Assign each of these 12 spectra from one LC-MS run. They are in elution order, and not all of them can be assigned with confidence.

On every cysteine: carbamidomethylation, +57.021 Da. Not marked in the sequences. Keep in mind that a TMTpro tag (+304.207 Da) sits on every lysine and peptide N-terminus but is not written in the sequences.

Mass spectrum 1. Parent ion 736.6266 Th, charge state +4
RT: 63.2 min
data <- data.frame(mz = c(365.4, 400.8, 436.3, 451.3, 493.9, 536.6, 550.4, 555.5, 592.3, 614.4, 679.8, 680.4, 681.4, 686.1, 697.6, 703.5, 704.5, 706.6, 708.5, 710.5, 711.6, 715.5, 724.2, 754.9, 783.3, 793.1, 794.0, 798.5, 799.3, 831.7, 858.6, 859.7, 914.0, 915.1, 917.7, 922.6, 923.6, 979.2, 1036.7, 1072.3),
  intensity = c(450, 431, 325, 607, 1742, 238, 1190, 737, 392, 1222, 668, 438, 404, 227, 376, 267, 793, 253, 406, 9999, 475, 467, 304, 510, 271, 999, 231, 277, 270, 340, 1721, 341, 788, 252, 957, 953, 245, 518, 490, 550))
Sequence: ASEHAADIQMVNFDYHQMVK at M+1
Match confidence: 0.99
Runners-up: none close
Source protein: Synaptojanin-1 (SYNJ1, O43426)
Location: 321-340
Observed mass: 2942.477 Da (M+1 peak)
Residues the ladder does not order: A1-E3, H4-A5, V11-D14, Y15-M18
Matched peaks:
451.3	y1
493.9	b7^2
550.4	y2
592.3	b3
614.4	b9^2
679.8	b10^2
793.1	y10^2
858.6	y11^2
917.7	b14^2
922.6	y12^2
979.2	y13^2
1036.7	y14^2
1072.3	y15^2

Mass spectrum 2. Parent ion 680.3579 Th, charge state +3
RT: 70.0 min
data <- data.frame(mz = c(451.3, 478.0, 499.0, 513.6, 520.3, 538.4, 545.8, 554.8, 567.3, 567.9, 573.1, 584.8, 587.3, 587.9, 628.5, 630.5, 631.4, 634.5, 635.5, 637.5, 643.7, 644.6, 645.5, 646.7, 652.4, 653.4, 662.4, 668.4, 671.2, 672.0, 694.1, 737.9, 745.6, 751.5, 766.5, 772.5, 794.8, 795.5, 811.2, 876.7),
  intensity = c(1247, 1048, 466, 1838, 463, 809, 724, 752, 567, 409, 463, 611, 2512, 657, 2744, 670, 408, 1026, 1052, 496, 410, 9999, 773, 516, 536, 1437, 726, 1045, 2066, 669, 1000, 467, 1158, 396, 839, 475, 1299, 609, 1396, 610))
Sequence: AGDAFGDTSFLN[+0.9840]SK
Match confidence: 0.70
Runners-up: something else 0.30
Observed mass: 2038.052 Da
Matched peaks:
451.3	y1
538.4	y2
628.5	b10-H2O^2 or y9-H2O^2
653.4	y3
694.1	b11^2
751.5	b12^2
766.5	y4

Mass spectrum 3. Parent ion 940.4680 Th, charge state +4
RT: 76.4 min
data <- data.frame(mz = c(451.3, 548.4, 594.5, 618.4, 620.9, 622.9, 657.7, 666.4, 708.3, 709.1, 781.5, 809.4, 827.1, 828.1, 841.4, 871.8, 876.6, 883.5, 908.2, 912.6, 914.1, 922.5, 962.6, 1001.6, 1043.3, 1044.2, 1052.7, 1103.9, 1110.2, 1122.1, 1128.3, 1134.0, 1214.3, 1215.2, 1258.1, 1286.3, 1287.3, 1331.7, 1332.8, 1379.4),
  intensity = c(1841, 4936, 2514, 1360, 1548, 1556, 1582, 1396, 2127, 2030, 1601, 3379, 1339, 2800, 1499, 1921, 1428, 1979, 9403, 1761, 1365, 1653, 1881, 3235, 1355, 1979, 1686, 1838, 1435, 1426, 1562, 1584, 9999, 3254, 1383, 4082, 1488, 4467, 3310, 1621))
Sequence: LSLPNTAWGSPSPEAAGYPGAGAEDEQQQLAANR at M+1
Match confidence: 0.60
Runners-up: something else 0.40
Observed mass: 3757.843 Da (M+1 peak)
Matched peaks:
594.5	b8^2
618.4	b3
828.1	y16^2
912.6	b6-H2O
1001.6	b7
1052.7	b18^2
1122.1	y22^2
1214.3	y24^2
1258.1	y25^2
1286.3	y26^2
1331.7	b10
1332.8	b10 M+1
1379.4	y27^2

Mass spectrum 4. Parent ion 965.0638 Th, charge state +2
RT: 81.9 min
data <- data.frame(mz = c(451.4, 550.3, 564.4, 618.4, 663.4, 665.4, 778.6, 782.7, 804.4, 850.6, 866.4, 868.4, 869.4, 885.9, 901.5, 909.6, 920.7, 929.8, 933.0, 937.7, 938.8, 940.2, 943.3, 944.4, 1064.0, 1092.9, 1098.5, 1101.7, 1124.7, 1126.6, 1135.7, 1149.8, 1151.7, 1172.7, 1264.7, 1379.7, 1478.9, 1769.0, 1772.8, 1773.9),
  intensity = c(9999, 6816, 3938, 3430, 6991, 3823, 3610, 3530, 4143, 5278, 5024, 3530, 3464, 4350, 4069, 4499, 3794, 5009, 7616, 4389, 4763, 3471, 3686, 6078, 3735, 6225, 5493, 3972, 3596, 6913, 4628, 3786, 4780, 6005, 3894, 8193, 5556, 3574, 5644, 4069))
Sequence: LAEYQELLDVK
Match confidence: 0.99
Runners-up: none close
Source protein: Lamin-B2 (LMNB2, Q03252)
Location: 371-381
Observed mass: 1928.113 Da
Residues the ladder does not order: L1-E3, Y4-Q5, E6-L7
Matched peaks:
451.4	y1
550.3	y2
618.4	b3
665.4	y3
778.6	y4
909.6	b5
1151.7	b7
1264.7	b8
1379.7	b9
1478.9	b10

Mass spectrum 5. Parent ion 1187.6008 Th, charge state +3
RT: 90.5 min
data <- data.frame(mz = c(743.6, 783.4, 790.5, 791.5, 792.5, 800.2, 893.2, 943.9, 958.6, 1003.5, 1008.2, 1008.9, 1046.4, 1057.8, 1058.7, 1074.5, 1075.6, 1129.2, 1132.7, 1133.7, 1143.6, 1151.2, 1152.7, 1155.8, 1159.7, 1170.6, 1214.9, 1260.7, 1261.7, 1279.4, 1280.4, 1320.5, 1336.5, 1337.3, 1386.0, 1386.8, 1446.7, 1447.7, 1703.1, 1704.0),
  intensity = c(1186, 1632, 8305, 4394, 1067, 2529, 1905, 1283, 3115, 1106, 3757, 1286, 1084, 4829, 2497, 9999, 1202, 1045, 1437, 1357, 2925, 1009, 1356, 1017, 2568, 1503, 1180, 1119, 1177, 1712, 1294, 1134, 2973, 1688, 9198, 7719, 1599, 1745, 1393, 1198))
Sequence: SEKEECNLWTEVWQENVPGSFGGIR at M+1
Match confidence: 0.75
Runners-up: SEKEECN[+0.9840]LWTEVWQENVPGSFGGIR 0.10
Source protein: Proteasome adapter and scaffold protein ECM29 (ECPAS, Q5VYK3)
Location: 1498-1522
Observed mass: 3559.781 Da (M+1 peak)
Matched peaks, assuming the first:
743.6	b7^2
790.5	y8
791.5	y8 M+1
800.2	b8^2
893.2	b9^2
943.9	b10^2
1003.5	y10
1008.2	b11^2
1057.8	b12^2
1132.7	y11
1214.9	b14^2
1260.7	y12
1279.4	b15^2
1336.5	b16^2
1386.0	b17^2
1446.7	y13
1447.7	y13 M+1

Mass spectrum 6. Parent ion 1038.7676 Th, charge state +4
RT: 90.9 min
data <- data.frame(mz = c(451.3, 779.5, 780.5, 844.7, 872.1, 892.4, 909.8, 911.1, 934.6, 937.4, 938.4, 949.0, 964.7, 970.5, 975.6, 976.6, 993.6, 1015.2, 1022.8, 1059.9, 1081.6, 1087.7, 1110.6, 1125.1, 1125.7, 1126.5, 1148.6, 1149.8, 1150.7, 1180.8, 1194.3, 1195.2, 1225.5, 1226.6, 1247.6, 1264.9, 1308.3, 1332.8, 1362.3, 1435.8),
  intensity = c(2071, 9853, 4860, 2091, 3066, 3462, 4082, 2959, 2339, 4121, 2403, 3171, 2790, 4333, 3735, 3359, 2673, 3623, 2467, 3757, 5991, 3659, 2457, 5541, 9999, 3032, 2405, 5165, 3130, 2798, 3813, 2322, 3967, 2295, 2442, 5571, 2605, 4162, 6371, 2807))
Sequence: ELLDSLPM[+15.9949]DAYTHGCILHPELTVDSMIPAYATTR at M+1
Match confidence: 0.80
Runners-up: ELLDSLP[+15.9949]MDAYTHGCILHPELTVDSMIPAYATTR at M+1 0.10; something else 0.10
Source protein: Ganglioside-induced differentiation-associated protein 1 (GDAP1, Q8TB36)
Location: 126-159
Observed mass: 4151.041 Da (M+1 peak)
Matched peaks, assuming the first:
779.5	y7
780.5	y7 M+1
872.1	b20^3
892.4	y8
909.8	b21^3
975.6	b6
1059.9	y28^3
1110.6	y10
1125.7	b17^2
1194.3	b18^2
1225.5	y11
1226.6	y11 M+1

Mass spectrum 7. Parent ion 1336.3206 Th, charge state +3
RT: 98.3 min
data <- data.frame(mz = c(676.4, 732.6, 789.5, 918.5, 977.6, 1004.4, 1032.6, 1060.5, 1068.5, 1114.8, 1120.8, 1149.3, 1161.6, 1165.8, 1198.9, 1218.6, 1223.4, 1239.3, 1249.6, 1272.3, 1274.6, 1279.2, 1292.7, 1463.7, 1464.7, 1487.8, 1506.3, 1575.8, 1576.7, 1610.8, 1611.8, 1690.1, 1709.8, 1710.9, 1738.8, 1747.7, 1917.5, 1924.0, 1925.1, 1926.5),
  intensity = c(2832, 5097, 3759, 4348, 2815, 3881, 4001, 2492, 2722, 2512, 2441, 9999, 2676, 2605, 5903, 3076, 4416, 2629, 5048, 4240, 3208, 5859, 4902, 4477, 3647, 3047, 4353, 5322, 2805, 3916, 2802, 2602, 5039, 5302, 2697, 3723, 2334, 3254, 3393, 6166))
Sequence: EEILENWNMFVGSQATNYGEDLTKN[+0.9840]HDEL at M+1
Match confidence: 0.90
Runners-up: none close
Source protein: Reticulocalbin-1 (RCN1, Q15293)
Location: 303-331
Observed mass: 4005.940 Da (M+1 peak)
Residues the ladder does not order: E1-I3, N8-M9, S13-A15, T16-N17, G19-D21, H26-D27, E28-L29
Matched peaks:
676.4	b3
789.5	b4
918.5	b5
977.6	y14^2
1032.6	b6
1060.5	y6
1120.8	y17^2
1149.3	y18^2
1161.6	y7
1198.9	y19^2
1218.6	b7
1249.6	b27^3
1272.3	y20^2
1274.6	y8
1463.7	b9
1464.7	b9 M+1
1487.8	y23^2
1575.8	y11
1576.7	y11 M+1
1610.8	b10
1611.8	b10 M+1
1690.1	b24^2
1709.8	b11
1710.9	b11 M+1
1738.8	y12
1747.7	b25^2

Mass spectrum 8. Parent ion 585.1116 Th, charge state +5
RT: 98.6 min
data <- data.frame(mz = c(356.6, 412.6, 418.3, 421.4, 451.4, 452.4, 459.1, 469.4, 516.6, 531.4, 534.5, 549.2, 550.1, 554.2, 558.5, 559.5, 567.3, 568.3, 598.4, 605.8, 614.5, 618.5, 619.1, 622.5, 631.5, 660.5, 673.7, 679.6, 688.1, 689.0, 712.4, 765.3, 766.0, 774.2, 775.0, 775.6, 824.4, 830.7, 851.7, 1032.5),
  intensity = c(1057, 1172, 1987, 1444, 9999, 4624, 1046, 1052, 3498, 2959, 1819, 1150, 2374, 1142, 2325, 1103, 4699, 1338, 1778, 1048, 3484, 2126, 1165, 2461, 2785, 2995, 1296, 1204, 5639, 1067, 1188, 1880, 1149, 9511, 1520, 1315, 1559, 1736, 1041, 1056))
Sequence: LLENEETQIN[+0.9840]GFCIIENFK at M+1
Match confidence: 0.85
Runners-up: something else 0.15
Source protein: Retinaldehyde-binding protein 1 (RLBP1, P12271)
Location: 187-205
Observed mass: 2920.522 Da (M+1 peak)
Residues the ladder does not order: N4-Q8, N10-F12
Matched peaks:
418.3	b1
421.4	y4^2
451.4	y1
531.4	b2
534.5	y6^2
598.4	y2
614.5	y7^2
660.5	b3
688.1	b9^2
712.4	y3
774.2	y10^2 or b11^2
830.7	y11^2

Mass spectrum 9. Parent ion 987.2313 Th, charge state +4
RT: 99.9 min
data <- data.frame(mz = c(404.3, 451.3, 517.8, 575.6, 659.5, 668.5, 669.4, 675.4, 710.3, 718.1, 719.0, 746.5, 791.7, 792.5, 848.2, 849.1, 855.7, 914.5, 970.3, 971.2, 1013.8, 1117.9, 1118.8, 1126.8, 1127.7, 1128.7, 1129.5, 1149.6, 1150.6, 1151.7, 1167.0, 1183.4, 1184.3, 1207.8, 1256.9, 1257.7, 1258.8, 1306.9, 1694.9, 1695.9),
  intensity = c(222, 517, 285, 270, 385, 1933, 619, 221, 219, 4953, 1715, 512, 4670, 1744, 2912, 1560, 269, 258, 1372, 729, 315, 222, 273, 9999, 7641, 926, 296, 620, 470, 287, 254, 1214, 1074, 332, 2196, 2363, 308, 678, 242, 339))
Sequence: VSALACGADWVFLPESPPEEGWEEQM[+15.9949]CVK
Match confidence: 0.80
Runners-up: something else 0.20
Observed mass: 3944.896 Da
Matched peaks:
404.3	b1
451.3	y1
668.5	b10^2
675.4	b4
710.3	y3
718.1	b11^2
746.5	b5
791.7	b12^2
848.2	b13^2
970.3	y13^2
1013.8	y14^2
1126.8	y16^2
1149.6	b9
1150.6	b9 M+1
1183.4	y17^2
1256.9	y18^2
1694.9	b13

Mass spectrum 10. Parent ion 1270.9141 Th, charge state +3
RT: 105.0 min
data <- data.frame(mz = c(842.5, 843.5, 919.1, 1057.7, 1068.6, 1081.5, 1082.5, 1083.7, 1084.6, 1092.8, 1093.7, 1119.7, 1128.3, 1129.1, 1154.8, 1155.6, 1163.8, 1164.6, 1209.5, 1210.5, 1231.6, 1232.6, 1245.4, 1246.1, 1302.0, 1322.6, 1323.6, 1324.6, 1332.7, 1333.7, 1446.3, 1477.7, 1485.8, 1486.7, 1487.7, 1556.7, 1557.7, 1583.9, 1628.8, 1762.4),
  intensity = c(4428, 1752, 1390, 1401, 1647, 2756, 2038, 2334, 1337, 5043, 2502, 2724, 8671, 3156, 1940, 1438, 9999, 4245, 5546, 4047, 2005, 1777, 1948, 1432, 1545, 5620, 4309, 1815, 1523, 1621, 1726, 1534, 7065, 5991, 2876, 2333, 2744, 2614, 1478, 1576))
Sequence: TICYPEYTGSNTYEEAAAYIQCQFEDLNR
Match confidence: 0.90
Runners-up: none close
Source protein: Guanine nucleotide-binding protein G(i) subunit alpha-3 (GNAI3, P08754)
Location: 284-312
Observed mass: 3809.720 Da
Residues the ladder does not order: T1-Y4, P5-E6, G9-A16, C22-R29
Matched peaks:
842.5	b4
843.5	b4 M+1
1068.6	b6
1081.5	y8
1082.5	y8 M+1
1083.7	b16-H2O^2
1092.8	b16^2
1128.3	b17^2
1154.8	b18-H2O^2
1163.8	b18^2
1209.5	y9
1210.5	y9 M+1
1231.6	b7
1232.6	b7 M+1
1245.4	b19^2
1302.0	b20^2
1322.6	y10
1323.6	y10 M+1
1332.7	b8
1485.8	y11
1486.7	y11 M+1
1556.7	y12
1557.7	y26-H2O^2

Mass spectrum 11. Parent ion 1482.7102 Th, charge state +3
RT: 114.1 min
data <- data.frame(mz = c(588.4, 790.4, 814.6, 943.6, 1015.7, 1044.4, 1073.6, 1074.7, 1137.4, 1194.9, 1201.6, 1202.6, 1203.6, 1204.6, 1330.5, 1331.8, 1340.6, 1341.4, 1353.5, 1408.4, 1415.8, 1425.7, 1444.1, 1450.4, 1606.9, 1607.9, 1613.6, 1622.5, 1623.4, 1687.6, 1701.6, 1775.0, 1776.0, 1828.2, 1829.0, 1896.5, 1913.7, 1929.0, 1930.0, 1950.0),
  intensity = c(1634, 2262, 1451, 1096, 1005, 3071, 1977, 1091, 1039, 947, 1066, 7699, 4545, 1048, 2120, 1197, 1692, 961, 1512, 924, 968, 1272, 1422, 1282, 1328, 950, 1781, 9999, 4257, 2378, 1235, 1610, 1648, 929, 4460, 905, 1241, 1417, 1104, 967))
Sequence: LDQEPWEPGGQEEEEDGEGGPTPAYLSQATELITQALR at M+1
Match confidence: 0.25
Runners-up: LDQEPWEPGGQ[+0.9840]EEEEDGEGGPTPAYLSQATELITQALR 0.25; LDQEPWEPGGQEEEEDGEGGPTPAYLSQ[+0.9840]ATELITQALR 0.15; something else 0.35
Observed mass: 4445.109 Da (M+1 peak)
Matched peaks, assuming the first:
588.4	y5
790.4	b4
814.6	y7
943.6	y8
1015.7	y19^2
1044.4	y20^2 or y9
1073.6	b6
1074.7	b6 M+1
1137.4	y22^2
1194.9	y23^2
1202.6	b7
1203.6	b7 M+1
1330.5	y12
1425.7	y13-H2O
1606.9	y14
1607.9	y14 M+1
1622.5	y31^2
1701.6	b29^2
1775.0	y16
1776.0	y16 M+1
1828.2	y34^2
1929.0	b14
1930.0	b14 M+1

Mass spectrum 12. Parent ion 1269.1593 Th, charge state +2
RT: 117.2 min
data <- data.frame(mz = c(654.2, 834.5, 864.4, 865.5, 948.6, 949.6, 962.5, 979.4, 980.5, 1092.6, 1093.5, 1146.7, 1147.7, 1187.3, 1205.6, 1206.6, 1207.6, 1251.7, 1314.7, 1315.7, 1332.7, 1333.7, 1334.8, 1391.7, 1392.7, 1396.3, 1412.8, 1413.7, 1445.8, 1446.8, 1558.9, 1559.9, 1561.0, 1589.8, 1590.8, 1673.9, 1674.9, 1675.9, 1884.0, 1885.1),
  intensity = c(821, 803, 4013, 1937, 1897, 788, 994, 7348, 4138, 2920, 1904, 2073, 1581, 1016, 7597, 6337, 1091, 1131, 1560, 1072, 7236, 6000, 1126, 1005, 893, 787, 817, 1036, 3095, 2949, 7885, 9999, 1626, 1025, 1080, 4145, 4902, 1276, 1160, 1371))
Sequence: SILTDNPTWIIDPIDGTTNF
Match confidence: 0.90
Runners-up: none close
Source protein: Inositol monophosphatase 1 (IMPA1, P29218)
Location: 79-98
Observed mass: 2536.304 Da
Residues the ladder does not order: S1-D5, P7-T8, P13-I14, D15-F20
Matched peaks:
654.2	y6
834.5	b5
864.4	y8
865.5	y8 M+1
948.6	b6
949.6	b6 M+1
962.5	y9-NH3
979.4	y9
980.5	y9 M+1
1092.6	y10
1093.5	y10 M+1
1146.7	b8
1147.7	b8 M+1
1205.6	y11
1206.6	y11 M+1
1314.7	b9-H2O
1332.7	b9
1333.7	b9 M+1
1391.7	y12
1392.7	y12 M+1
1445.8	b10
1446.8	b10 M+1
1558.9	b11
1589.8	y14
1590.8	y14 M+1
1673.9	b12
1674.9	b12 M+1
1884.0	b14
1885.1	b14 M+1

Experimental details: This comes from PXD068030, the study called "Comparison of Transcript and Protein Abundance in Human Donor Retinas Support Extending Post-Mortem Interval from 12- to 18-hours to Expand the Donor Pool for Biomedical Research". Derived from Homo sapiens. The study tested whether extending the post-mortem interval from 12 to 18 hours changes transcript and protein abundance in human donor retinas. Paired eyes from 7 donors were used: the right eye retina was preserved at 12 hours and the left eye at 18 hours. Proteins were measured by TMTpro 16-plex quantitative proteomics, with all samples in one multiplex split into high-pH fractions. Conditions of this sample: material: retina (macular punch inferior to fovea); mixed in multiplex: post-mortem interval 12 h and 18 h, 7 donors; fraction: high pH fraction 27% acetonitrile. For digestion, trypsin was used. The fragmentation method was CID, and the measurements were made on Orbitrap Eclipse. Fragment masses are of low resolution, good to about 0.5 m/z.